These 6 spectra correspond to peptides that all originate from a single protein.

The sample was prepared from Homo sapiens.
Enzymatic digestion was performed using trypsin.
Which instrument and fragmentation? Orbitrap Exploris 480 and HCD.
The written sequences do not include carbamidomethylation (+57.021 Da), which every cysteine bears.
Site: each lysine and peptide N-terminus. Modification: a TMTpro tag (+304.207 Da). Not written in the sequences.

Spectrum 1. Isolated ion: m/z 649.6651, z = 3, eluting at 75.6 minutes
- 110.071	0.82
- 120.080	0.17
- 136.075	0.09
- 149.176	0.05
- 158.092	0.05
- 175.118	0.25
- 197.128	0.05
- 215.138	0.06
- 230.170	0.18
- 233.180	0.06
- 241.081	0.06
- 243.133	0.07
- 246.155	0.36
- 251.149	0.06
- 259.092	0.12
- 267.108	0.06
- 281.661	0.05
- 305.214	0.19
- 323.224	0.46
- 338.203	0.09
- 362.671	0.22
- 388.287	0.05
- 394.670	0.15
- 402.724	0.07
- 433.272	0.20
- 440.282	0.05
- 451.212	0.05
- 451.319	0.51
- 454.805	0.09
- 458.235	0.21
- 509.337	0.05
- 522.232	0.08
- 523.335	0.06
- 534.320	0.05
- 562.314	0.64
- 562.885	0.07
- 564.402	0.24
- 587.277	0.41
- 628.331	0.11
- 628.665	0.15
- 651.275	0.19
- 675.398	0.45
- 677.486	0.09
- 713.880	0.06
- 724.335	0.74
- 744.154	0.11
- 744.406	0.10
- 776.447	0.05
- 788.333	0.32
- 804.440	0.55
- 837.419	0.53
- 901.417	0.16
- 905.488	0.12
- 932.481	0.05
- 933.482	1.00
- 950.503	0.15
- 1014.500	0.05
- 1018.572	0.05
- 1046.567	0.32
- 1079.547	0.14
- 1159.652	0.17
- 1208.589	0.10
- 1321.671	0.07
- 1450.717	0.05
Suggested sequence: QELEEILHEM[Oxidation]EAR (99%)
Marked peaks:
- 110.071	0.82 "imm. H"
- 120.080	0.17 "?"
- 136.075	0.09 "?"
- 149.176	0.05 "?"
- 158.092	0.05 "y1-NH3"
- 175.118	0.25 "y1"
- 197.128	0.05 "?"
- 215.138	0.06 "internal EL-CO"
- 230.170	0.18 "?"
- 233.180	0.06 "?"
- 241.081	0.06 "internal EE-H2O"
- 243.133	0.07 "internal EL"
- 246.155	0.36 "y2"
- 251.149	0.06 "internal LH"
- 259.092	0.12 "internal EE"
- 267.108	0.06 "internal HE"
- 281.661	0.05 "?"
- 305.214	0.19 "intact tag"
- 323.224	0.46 "?"
- 338.203	0.09 "?"
- 362.671	0.22 "y6-CH4SO^2+"
- 388.287	0.05 "?"
- 394.670	0.15 "y6^2+"
- 402.724	0.07 "?"
- 433.272	0.20 "b1"
- 440.282	0.05 "?"
- 451.212	0.05 "y7^2+"
- 451.319	0.51 "?"
- 454.805	0.09 "?"
- 458.235	0.21 "y4-CH4SO"
- 509.337	0.05 "?"
- 522.232	0.08 "y4"
- 523.335	0.06 "?"
- 534.320	0.05 "a2"
- 562.314	0.64 "b2"
- 562.885	0.07 "?"
- 564.402	0.24 "?"
- 587.277	0.41 "y5-CH4SO"
- 628.331	0.11 "parent-CH4SO^3+"
- 628.665	0.15 "parent-CH4SO^3+ M+1"
- 651.275	0.19 "y5"
- 675.398	0.45 "b3"
- 677.486	0.09 "?"
- 713.880	0.06 "?"
- 724.335	0.74 "y6-CH4SO"
- 744.154	0.11 "?"
- 744.406	0.10 "?"
- 776.447	0.05 "a4"
- 788.333	0.32 "y6"
- 804.440	0.55 "b4"
- 837.419	0.53 "y7-CH4SO"
- 901.417	0.16 "y7"
- 905.488	0.12 "a5"
- 932.481	0.05 "?"
- 933.482	1.00 "b5"
- 950.503	0.15 "y8-CH4SO"
- 1014.500	0.05 "y8"
- 1018.572	0.05 "a6"
- 1046.567	0.32 "b6"
- 1079.547	0.14 "y9-CH4SO"
- 1159.652	0.17 "b7"
- 1208.589	0.10 "y10-CH4SO"
- 1321.671	0.07 "y11-CH4SO"
- 1450.717	0.05 "y12-CH4SO"

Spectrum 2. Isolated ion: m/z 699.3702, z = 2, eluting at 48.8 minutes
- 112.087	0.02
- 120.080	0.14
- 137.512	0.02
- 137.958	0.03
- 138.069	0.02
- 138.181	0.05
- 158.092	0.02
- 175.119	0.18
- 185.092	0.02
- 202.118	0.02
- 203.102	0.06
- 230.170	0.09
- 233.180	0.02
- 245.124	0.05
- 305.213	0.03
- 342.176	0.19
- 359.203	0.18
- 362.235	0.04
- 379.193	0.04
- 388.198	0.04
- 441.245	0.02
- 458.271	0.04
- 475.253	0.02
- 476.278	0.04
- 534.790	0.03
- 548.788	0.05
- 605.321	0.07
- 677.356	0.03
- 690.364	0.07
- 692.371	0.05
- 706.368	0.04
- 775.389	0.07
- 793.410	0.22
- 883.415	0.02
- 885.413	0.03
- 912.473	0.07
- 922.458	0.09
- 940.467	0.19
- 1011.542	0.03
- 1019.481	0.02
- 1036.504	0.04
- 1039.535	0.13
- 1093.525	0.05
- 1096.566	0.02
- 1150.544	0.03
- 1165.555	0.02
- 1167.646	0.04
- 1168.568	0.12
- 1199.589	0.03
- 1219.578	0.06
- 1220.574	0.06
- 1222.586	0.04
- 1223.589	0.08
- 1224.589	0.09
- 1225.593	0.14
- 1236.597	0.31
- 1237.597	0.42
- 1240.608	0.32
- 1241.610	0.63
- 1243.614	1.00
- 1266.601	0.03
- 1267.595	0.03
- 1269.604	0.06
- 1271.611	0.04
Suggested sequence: GNETSFVPSR (99%)
Marked peaks:
- 112.087	0.02 "imm. R-NH3"
- 120.080	0.14 "imm. F"
- 137.512	0.02 "?"
- 137.958	0.03 "?"
- 138.069	0.02 "?"
- 138.181	0.05 "?"
- 158.092	0.02 "y1-NH3"
- 175.119	0.18 "y1"
- 185.092	0.02 "?"
- 202.118	0.02 "?"
- 203.102	0.06 "?"
- 230.170	0.09 "?"
- 233.180	0.02 "?"
- 245.124	0.05 "y2-NH3"
- 305.213	0.03 "intact tag"
- 342.176	0.19 "y3-NH3"
- 359.203	0.18 "y3"
- 362.235	0.04 "b1"
- 379.193	0.04 "?"
- 388.198	0.04 "?"
- 441.245	0.02 "y4-NH3"
- 458.271	0.04 "y4"
- 475.253	0.02 "?"
- 476.278	0.04 "b2"
- 534.790	0.03 "?"
- 548.788	0.05 "?"
- 605.321	0.07 "b3"
- 677.356	0.03 "?"
- 690.364	0.07 "parent-H2O^2+"
- 692.371	0.05 "y6"
- 706.368	0.04 "b4"
- 775.389	0.07 "b5-H2O"
- 793.410	0.22 "?"
- 883.415	0.02 "?"
- 885.413	0.03 "?"
- 912.473	0.07 "a6"
- 922.458	0.09 "y8"
- 940.467	0.19 "b6"
- 1011.542	0.03 "a7"
- 1019.481	0.02 "y9-NH3"
- 1036.504	0.04 "y9"
- 1039.535	0.13 "b7"
- 1093.525	0.05 "?"
- 1096.566	0.02 "?"
- 1150.544	0.03 "?"
- 1165.555	0.02 "?"
- 1167.646	0.04 "?"
- 1168.568	0.12 "?"
- 1199.589	0.03 "?"
- 1219.578	0.06 "?"
- 1220.574	0.06 "?"
- 1222.586	0.04 "?"
- 1223.589	0.08 "?"
- 1224.589	0.09 "?"
- 1225.593	0.14 "?"
- 1236.597	0.31 "?"
- 1237.597	0.42 "?"
- 1240.608	0.32 "?"
- 1241.610	0.63 "?"
- 1243.614	1.00 "?"
- 1266.601	0.03 "?"
- 1267.595	0.03 "?"
- 1269.604	0.06 "?"
- 1271.611	0.04 "?"

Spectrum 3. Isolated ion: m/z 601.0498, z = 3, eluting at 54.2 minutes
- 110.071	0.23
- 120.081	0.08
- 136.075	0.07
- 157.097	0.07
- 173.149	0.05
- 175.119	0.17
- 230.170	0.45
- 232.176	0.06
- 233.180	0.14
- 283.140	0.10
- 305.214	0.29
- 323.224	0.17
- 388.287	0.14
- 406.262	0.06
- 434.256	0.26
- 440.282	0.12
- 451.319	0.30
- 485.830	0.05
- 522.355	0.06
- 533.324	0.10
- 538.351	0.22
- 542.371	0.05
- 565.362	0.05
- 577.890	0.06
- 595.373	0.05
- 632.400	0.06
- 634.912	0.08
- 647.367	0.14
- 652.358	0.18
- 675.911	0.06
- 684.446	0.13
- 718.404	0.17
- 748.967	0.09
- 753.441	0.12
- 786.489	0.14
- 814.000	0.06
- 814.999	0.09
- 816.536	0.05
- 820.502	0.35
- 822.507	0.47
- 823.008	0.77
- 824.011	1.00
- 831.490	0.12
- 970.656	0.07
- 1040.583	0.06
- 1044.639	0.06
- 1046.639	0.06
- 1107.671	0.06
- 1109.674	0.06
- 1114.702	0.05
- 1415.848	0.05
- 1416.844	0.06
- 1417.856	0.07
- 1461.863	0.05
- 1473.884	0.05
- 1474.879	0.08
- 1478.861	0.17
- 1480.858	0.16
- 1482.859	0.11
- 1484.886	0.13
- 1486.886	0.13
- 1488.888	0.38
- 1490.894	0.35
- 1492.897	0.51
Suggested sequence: EVNALKSK (99%)
Marked peaks:
- 110.071	0.23 "?"
- 120.081	0.08 "?"
- 136.075	0.07 "?"
- 157.097	0.07 "?"
- 173.149	0.05 "?"
- 175.119	0.17 "?"
- 230.170	0.45 "?"
- 232.176	0.06 "?"
- 233.180	0.14 "?"
- 283.140	0.10 "?"
- 305.214	0.29 "intact tag"
- 323.224	0.17 "?"
- 388.287	0.14 "?"
- 406.262	0.06 "a1"
- 434.256	0.26 "b1"
- 440.282	0.12 "?"
- 451.319	0.30 "y1"
- 485.830	0.05 "y3^2+"
- 522.355	0.06 "?"
- 533.324	0.10 "b2"
- 538.351	0.22 "y2"
- 542.371	0.05 "y4^2+"
- 565.362	0.05 "?"
- 577.890	0.06 "y5^2+"
- 595.373	0.05 "parent-NH3^3+"
- 632.400	0.06 "b6^2+"
- 634.912	0.08 "y6^2+"
- 647.367	0.14 "b3"
- 652.358	0.18 "?"
- 675.911	0.06 "b7^2+"
- 684.446	0.13 "y7^2+"
- 718.404	0.17 "b4"
- 748.967	0.09 "?"
- 753.441	0.12 "?"
- 786.489	0.14 "?"
- 814.000	0.06 "?"
- 814.999	0.09 "?"
- 816.536	0.05 "?"
- 820.502	0.35 "?"
- 822.507	0.47 "?"
- 823.008	0.77 "?"
- 824.011	1.00 "?"
- 831.490	0.12 "b5"
- 970.656	0.07 "y3"
- 1040.583	0.06 "?"
- 1044.639	0.06 "?"
- 1046.639	0.06 "?"
- 1107.671	0.06 "?"
- 1109.674	0.06 "?"
- 1114.702	0.05 "?"
- 1415.848	0.05 "?"
- 1416.844	0.06 "?"
- 1417.856	0.07 "?"
- 1461.863	0.05 "?"
- 1473.884	0.05 "?"
- 1474.879	0.08 "?"
- 1478.861	0.17 "?"
- 1480.858	0.16 "?"
- 1482.859	0.11 "?"
- 1484.886	0.13 "?"
- 1486.886	0.13 "?"
- 1488.888	0.38 "?"
- 1490.894	0.35 "?"
- 1492.897	0.51 "?"

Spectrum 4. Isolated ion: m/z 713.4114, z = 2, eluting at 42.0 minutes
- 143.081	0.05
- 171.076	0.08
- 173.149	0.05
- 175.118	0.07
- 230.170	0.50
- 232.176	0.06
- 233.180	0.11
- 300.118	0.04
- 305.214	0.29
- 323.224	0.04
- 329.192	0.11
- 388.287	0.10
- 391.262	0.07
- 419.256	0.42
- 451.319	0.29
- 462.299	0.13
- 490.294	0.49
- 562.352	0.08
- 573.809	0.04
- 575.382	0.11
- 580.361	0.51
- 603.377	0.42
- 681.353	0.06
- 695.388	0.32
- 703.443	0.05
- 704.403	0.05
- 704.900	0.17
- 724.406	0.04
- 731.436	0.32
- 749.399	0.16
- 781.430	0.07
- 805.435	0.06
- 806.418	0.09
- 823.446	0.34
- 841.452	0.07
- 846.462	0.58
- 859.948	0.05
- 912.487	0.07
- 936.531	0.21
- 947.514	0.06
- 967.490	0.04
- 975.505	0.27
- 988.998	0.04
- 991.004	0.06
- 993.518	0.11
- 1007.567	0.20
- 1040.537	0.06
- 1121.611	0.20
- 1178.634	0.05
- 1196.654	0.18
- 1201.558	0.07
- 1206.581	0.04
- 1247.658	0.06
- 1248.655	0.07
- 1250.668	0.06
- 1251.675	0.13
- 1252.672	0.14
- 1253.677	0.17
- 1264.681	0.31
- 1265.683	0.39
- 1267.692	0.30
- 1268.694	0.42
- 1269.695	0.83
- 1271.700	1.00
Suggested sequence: NALQDEK (99%)
Marked peaks:
- 143.081	0.05 "?"
- 171.076	0.08 "?"
- 173.149	0.05 "?"
- 175.118	0.07 "?"
- 230.170	0.50 "?"
- 232.176	0.06 "?"
- 233.180	0.11 "?"
- 300.118	0.04 "?"
- 305.214	0.29 "intact tag"
- 323.224	0.04 "?"
- 329.192	0.11 "?"
- 388.287	0.10 "?"
- 391.262	0.07 "a1"
- 419.256	0.42 "b1"
- 451.319	0.29 "y1"
- 462.299	0.13 "a2"
- 490.294	0.49 "b2"
- 562.352	0.08 "y2-H2O"
- 573.809	0.04 "?"
- 575.382	0.11 "a3"
- 580.361	0.51 "y2"
- 603.377	0.42 "b3"
- 681.353	0.06 "?"
- 695.388	0.32 "y3"
- 703.443	0.05 "a4"
- 704.403	0.05 "parent-H2O^2+"
- 704.900	0.17 "parent-NH3^2+"
- 724.406	0.04 "?"
- 731.436	0.32 "b4"
- 749.399	0.16 "?"
- 781.430	0.07 "?"
- 805.435	0.06 "y4-H2O"
- 806.418	0.09 "y4-NH3"
- 823.446	0.34 "y4"
- 841.452	0.07 "?"
- 846.462	0.58 "b5"
- 859.948	0.05 "?"
- 912.487	0.07 "?"
- 936.531	0.21 "y5"
- 947.514	0.06 "a6"
- 967.490	0.04 "?"
- 975.505	0.27 "b6"
- 988.998	0.04 "?"
- 991.004	0.06 "?"
- 993.518	0.11 "?"
- 1007.567	0.20 "y6"
- 1040.537	0.06 "?"
- 1121.611	0.20 "?"
- 1178.634	0.05 "?"
- 1196.654	0.18 "?"
- 1201.558	0.07 "?"
- 1206.581	0.04 "?"
- 1247.658	0.06 "?"
- 1248.655	0.07 "?"
- 1250.668	0.06 "?"
- 1251.675	0.13 "?"
- 1252.672	0.14 "?"
- 1253.677	0.17 "?"
- 1264.681	0.31 "?"
- 1265.683	0.39 "?"
- 1267.692	0.30 "?"
- 1268.694	0.42 "?"
- 1269.695	0.83 "?"
- 1271.700	1.00 "?"

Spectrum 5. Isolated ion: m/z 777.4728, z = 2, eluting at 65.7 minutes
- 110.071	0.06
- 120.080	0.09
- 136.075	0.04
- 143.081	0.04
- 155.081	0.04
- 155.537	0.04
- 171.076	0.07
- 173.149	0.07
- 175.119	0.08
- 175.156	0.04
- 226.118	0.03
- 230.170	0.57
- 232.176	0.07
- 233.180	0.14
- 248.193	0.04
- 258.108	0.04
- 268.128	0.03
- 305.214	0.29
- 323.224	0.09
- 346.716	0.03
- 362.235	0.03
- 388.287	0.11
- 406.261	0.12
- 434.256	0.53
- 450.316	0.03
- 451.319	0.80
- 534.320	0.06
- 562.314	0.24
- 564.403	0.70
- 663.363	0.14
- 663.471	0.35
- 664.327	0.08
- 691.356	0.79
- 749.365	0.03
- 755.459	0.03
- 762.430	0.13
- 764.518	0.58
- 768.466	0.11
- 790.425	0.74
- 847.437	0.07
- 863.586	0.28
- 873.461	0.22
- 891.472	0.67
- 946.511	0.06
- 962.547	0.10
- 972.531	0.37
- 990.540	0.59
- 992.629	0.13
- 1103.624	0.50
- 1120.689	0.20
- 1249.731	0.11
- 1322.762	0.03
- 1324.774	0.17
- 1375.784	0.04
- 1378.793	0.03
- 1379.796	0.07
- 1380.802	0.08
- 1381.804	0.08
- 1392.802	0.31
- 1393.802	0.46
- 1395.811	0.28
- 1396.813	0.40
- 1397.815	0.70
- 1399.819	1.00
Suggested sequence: EQEVTVLK (99%)
Marked peaks:
- 110.071	0.06 "?"
- 120.080	0.09 "?"
- 136.075	0.04 "?"
- 143.081	0.04 "?"
- 155.081	0.04 "?"
- 155.537	0.04 "?"
- 171.076	0.07 "?"
- 173.149	0.07 "?"
- 175.119	0.08 "?"
- 175.156	0.04 "?"
- 226.118	0.03 "?"
- 230.170	0.57 "?"
- 232.176	0.07 "?"
- 233.180	0.14 "?"
- 248.193	0.04 "?"
- 258.108	0.04 "internal QE"
- 268.128	0.03 "?"
- 305.214	0.29 "intact tag"
- 323.224	0.09 "?"
- 346.716	0.03 "?"
- 362.235	0.03 "?"
- 388.287	0.11 "?"
- 406.261	0.12 "a1"
- 434.256	0.53 "b1"
- 450.316	0.03 "?"
- 451.319	0.80 "y1"
- 534.320	0.06 "a2"
- 562.314	0.24 "b2"
- 564.403	0.70 "y2"
- 663.363	0.14 "a3"
- 663.471	0.35 "y3"
- 664.327	0.08 "?"
- 691.356	0.79 "b3"
- 749.365	0.03 "?"
- 755.459	0.03 "?"
- 762.430	0.13 "a4"
- 764.518	0.58 "y4"
- 768.466	0.11 "parent-H2O^2+"
- 790.425	0.74 "b4"
- 847.437	0.07 "?"
- 863.586	0.28 "y5"
- 873.461	0.22 "b5-H2O"
- 891.472	0.67 "b5"
- 946.511	0.06 "?"
- 962.547	0.10 "a6"
- 972.531	0.37 "b6-H2O"
- 990.540	0.59 "b6"
- 992.629	0.13 "y6"
- 1103.624	0.50 "b7"
- 1120.689	0.20 "y7"
- 1249.731	0.11 "?"
- 1322.762	0.03 "?"
- 1324.774	0.17 "?"
- 1375.784	0.04 "?"
- 1378.793	0.03 "?"
- 1379.796	0.07 "?"
- 1380.802	0.08 "?"
- 1381.804	0.08 "?"
- 1392.802	0.31 "?"
- 1393.802	0.46 "?"
- 1395.811	0.28 "?"
- 1396.813	0.40 "?"
- 1397.815	0.70 "?"
- 1399.819	1.00 "?"

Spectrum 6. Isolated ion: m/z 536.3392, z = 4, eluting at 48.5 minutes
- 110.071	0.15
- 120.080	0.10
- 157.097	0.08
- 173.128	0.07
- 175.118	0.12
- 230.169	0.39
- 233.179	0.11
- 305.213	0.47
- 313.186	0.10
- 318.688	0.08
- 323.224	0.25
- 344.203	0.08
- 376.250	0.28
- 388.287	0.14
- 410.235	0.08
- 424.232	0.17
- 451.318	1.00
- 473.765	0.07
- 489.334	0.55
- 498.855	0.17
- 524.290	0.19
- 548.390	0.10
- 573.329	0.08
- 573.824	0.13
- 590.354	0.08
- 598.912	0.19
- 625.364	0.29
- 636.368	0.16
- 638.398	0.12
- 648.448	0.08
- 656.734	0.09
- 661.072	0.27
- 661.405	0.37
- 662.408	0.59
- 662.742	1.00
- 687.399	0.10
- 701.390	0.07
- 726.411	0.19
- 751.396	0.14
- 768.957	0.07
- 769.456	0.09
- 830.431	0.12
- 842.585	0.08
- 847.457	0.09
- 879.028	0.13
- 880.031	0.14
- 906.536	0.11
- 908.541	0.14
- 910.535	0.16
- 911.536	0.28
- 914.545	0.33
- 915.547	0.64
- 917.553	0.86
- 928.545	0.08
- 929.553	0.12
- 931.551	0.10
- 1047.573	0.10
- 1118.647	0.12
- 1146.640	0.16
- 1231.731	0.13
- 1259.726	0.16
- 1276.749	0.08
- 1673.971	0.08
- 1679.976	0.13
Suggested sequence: REQEVTVLKK (99%)
Marked peaks:
- 110.071	0.15 "?"
- 120.080	0.10 "?"
- 157.097	0.08 "?"
- 173.128	0.07 "?"
- 175.118	0.12 "?"
- 230.169	0.39 "?"
- 233.179	0.11 "?"
- 305.213	0.47 "intact tag"
- 313.186	0.10 "?"
- 318.688	0.08 "?"
- 323.224	0.25 "?"
- 344.203	0.08 "?"
- 376.250	0.28 "?"
- 388.287	0.14 "?"
- 410.235	0.08 "?"
- 424.232	0.17 "b4^2+"
- 451.318	1.00 "y1"
- 473.765	0.07 "b5^2+"
- 489.334	0.55 "?"
- 498.855	0.17 "y3^2+"
- 524.290	0.19 "b6^2+"
- 548.390	0.10 "y4^2+"
- 573.329	0.08 "b2-NH3"
- 573.824	0.13 "b7^2+"
- 590.354	0.08 "b2"
- 598.912	0.19 "y5^2+"
- 625.364	0.29 "?"
- 636.368	0.16 "?"
- 638.398	0.12 "?"
- 648.448	0.08 "y6^2+"
- 656.734	0.09 "?"
- 661.072	0.27 "?"
- 661.405	0.37 "?"
- 662.408	0.59 "?"
- 662.742	1.00 "?"
- 687.399	0.10 "?"
- 701.390	0.07 "b3-NH3"
- 726.411	0.19 "?"
- 751.396	0.14 "?"
- 768.957	0.07 "?"
- 769.456	0.09 "?"
- 830.431	0.12 "b4-NH3"
- 842.585	0.08 "?"
- 847.457	0.09 "b4"
- 879.028	0.13 "?"
- 880.031	0.14 "?"
- 906.536	0.11 "?"
- 908.541	0.14 "?"
- 910.535	0.16 "?"
- 911.536	0.28 "?"
- 914.545	0.33 "?"
- 915.547	0.64 "?"
- 917.553	0.86 "?"
- 928.545	0.08 "?"
- 929.553	0.12 "?"
- 931.551	0.10 "?"
- 1047.573	0.10 "b6"
- 1118.647	0.12 "a7"
- 1146.640	0.16 "b7"
- 1231.731	0.13 "a8"
- 1259.726	0.16 "b8"
- 1276.749	0.08 "?"
- 1673.971	0.08 "?"
- 1679.976	0.13 "?"

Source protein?
Myosin-11 (MYH11, P35749).